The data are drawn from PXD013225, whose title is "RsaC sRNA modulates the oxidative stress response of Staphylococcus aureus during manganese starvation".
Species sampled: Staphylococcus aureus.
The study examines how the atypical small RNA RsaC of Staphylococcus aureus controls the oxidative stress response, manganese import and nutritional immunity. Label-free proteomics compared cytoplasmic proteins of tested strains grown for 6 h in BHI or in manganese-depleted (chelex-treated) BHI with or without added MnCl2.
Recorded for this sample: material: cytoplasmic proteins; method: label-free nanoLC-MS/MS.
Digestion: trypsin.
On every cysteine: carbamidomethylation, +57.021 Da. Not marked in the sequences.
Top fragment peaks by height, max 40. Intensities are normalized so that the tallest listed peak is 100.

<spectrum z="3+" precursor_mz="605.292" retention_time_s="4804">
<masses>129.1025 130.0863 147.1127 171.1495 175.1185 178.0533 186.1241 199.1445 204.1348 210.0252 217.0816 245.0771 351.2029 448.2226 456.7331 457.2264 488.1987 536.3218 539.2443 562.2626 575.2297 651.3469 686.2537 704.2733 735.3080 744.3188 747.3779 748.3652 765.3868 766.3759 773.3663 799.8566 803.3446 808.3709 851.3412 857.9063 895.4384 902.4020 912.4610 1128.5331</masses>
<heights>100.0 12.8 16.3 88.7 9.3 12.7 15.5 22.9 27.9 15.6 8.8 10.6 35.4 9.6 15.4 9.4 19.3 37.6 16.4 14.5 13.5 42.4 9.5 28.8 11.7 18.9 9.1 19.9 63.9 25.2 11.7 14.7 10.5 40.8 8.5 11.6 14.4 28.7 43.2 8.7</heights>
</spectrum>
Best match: VVKDEDSEFNDGKFGK
ID confidence: 99%
Could also be: none in contention
Mods: none; Chemical formula: C79H120N20O29; Calculated mass: 1812.8530 Da; Explained intensity: 83%; Bond coverage: 12 of 15; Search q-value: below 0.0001; Order not shown by the fragments: D4-D6, G12-K13
Fragment assignments: y1-H2O+ (129.1025), y1-NH3+ (130.0863), y1+ (147.1127), a2+ (171.1495), y2-H2O+ (186.1241), b2+ (199.1445), y2+ (204.1348), internal SE (217.0816), internal DE (245.0771), y3+ (351.2029), y8-NH3++ (448.2226), y8++ (456.7331), internal KDED (488.1987), y5+ (536.3218), y14+++ (539.2443), y6+ (651.3469), y13-H2O++ (735.3080), y13++ (744.3188), y7-H2O+ (747.3779), y7-NH3+ (748.3652), y7+ (765.3868), b7+ (773.3663), y14-NH3++ (799.8566), y14++ (808.3709), y15++ (857.9063), y8-NH3+ (895.4384), b8+ (902.4020), y8+ (912.4610), y10+ (1128.5331)